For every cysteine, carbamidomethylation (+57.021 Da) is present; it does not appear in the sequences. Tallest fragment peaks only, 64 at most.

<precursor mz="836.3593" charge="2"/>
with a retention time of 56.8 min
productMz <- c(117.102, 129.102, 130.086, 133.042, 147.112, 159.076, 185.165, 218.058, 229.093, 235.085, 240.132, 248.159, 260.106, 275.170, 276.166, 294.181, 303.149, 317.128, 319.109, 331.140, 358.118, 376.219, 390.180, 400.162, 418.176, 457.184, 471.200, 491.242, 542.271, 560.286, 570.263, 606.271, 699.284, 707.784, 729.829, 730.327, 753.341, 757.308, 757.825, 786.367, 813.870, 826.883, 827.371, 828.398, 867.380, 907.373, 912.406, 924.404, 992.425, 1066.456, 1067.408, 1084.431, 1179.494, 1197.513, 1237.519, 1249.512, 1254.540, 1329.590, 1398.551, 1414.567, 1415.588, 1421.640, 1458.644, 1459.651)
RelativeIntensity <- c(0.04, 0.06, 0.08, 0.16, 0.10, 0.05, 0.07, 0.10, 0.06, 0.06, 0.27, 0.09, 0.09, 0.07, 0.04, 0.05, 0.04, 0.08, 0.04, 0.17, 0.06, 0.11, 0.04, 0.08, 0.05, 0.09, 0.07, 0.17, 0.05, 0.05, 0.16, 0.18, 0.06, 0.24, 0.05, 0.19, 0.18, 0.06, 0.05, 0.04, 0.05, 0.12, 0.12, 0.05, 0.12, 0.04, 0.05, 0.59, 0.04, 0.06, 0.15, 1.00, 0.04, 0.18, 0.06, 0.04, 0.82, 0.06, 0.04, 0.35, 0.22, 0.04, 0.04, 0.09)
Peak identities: y1-H2O at 129.10; y1-NH3 at 130.09; C(cam) immonium at 133.04; y1 at 147.11; b2 at 159.08; int CG at 218.06; b3-H2O at 240.13; y2 at 248.16; int VC at 260.11; int VCG at 317.13; int CGL at 331.14; y3 at 376.22; a4 at 390.18; b4-H2O at 400.16; b4 at 418.18; b5-H2O at 457.18; y4 at 491.24; b6-H2O at 570.26; y5 at 606.27; y12-NH3^2 at 699.28; y12^2 at 707.78; y6 at 753.34; y7 at 867.38; y8-NH3 at 907.37; y8 at 924.40; b10 at 1066.46; y9-NH3 at 1067.41; y9 at 1084.43; y10-H2O at 1179.49; y10 at 1197.51; y11-NH3 at 1237.52; y11 at 1254.54; y12 at 1414.57
Leading candidate: GTVCGLCGNFDDQTK
Probability correct: 0.99
Other contenders: none
Explained intensity: 75% | Bond coverage: 13 of 14 | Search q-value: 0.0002 | Order taken from the database: G1-T2

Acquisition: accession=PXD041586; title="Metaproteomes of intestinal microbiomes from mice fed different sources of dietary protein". Sample conditions: strain: C57BL/6J; material: feces; treatment: 20% casein protein diet. Proteins were subjected to digestion with trypsin. Fragmentation: HCD; instrument: Q Exactive HF.